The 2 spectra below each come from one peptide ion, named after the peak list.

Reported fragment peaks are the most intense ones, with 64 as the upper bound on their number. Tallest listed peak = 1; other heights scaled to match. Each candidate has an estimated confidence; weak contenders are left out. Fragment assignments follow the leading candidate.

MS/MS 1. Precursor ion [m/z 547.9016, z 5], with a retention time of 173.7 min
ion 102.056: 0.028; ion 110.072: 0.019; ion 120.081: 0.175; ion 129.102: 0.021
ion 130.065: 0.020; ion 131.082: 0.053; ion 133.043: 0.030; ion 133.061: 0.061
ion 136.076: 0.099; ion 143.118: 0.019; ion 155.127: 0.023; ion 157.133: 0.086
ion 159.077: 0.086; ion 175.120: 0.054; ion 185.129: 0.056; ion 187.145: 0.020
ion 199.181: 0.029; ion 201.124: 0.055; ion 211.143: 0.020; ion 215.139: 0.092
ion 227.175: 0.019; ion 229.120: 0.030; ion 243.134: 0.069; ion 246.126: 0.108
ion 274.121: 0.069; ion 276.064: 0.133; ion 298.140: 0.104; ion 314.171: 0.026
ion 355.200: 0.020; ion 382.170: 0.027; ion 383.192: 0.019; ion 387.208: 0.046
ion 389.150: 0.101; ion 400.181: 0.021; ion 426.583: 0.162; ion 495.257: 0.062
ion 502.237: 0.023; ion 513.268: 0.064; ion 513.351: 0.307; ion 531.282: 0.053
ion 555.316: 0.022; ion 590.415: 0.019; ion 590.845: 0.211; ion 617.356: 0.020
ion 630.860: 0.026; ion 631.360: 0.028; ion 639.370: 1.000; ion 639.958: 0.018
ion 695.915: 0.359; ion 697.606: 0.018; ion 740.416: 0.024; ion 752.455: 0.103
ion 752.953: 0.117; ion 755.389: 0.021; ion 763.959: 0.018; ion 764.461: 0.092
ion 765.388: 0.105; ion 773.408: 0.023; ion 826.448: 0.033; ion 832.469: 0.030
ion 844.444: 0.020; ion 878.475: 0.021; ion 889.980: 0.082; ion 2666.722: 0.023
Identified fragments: 102.056 = immonium E, 131.082 = a2, 133.043 = immonium C(cam), 157.133 = AL-CO internal, 159.077 = b2, 175.120 = y1, 185.129 = AL internal, 187.145 = TL-CO internal, 199.181 = LL-CO internal, 201.124 = LD-CO internal, 211.143 = LP internal, 215.139 = TL internal, 227.175 = LL internal, 229.120 = LD internal, 243.134 = LE internal, 246.126 = C[+57.0215]I-CO internal, 274.121 = C[+57.0215]I internal, 276.064 = DC[+57.0215] internal, 314.171 = LEA internal, 387.208 = C[+57.0215]IL internal, 389.150 = LDC[+57.0215] internal, 400.181 = b5-H2O, 426.583 = y11(3+), 502.237 = LDC[+57.0215]I internal, 513.268 = b6-H2O, 513.351 = y4, 531.282 = b6, 555.316 = y14(3+), 590.845 = y10(2+), 630.860 = y11-NH3(2+), 631.360 = y16(3+), 639.370 = y11(2+), 695.915 = y12(2+), 752.455 = y13(2+), 752.953 = y13(2+)+i, 755.389 = b8-H2O, 773.408 = b8, 832.469 = y14(2+), 844.444 = b9, 889.980 = y15(2+)
Sequences that fit: {"ASGTTLLEALDC[+57.0215]ILPPTRPTDKPLR": 0.99}
Modifications: carbamidomethylation on C12 | Mass error: +1.0 ppm | Bond coverage: 12 of 24 | Observed mass: 2734.472 Da | Residues whose order the peaks leave open: A1-S2, G3-L6, L7-E8, P16-D21, K22-L24

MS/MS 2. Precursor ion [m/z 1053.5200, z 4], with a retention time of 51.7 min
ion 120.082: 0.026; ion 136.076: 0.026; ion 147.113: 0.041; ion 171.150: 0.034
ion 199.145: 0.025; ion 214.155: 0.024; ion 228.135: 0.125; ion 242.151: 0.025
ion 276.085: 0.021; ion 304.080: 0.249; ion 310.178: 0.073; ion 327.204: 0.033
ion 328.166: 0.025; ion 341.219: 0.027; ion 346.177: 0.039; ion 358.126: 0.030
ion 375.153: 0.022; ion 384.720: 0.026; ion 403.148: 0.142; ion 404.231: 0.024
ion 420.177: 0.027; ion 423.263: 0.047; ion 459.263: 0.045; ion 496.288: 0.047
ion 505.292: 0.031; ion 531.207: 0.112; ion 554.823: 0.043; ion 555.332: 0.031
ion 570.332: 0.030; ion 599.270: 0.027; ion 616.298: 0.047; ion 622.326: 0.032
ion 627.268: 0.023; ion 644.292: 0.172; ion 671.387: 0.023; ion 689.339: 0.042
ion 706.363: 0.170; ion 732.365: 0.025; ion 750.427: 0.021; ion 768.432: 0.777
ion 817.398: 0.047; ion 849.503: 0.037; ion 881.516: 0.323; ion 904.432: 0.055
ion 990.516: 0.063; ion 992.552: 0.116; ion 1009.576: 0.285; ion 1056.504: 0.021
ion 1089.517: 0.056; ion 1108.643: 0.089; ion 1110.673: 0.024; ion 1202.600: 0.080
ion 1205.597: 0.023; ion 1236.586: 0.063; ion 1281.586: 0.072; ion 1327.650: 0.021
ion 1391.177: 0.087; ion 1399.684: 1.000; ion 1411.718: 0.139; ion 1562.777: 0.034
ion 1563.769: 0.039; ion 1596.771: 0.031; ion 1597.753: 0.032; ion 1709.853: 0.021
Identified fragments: 120.082 = immonium F, 147.113 = y1, 310.178 = b3-H2O, 404.231 = y3, 423.263 = b4-H2O, 689.339 = y6, 817.398 = y8, 904.432 = y9, 1056.504 = y19(2+), 1089.517 = y11, 1205.597 = y22(2+), 1236.586 = y12, 1327.650 = y24(2+), 1391.177 = y26-NH3(2+), 1399.684 = y26(2+), 1596.771 = y15
Sequences that fit: {"LVDLEPGTMDSVRSGPFGQIFRPDNFVFGQSGAGNNWAK": 0.90}
Modifications: none | Mass error: +4.2 ppm | Bond coverage: 12 of 38 | Observed mass: 4210.051 Da | Residues whose order the peaks leave open: L1-R13, S14-G15, P16-F17, G18-I20, F21-D24, N25-V27, G29-Q30, G32-A33, G34-N36, W37-A38

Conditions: Sample organism: Homo sapiens. The experiment used HCD for fragmentation.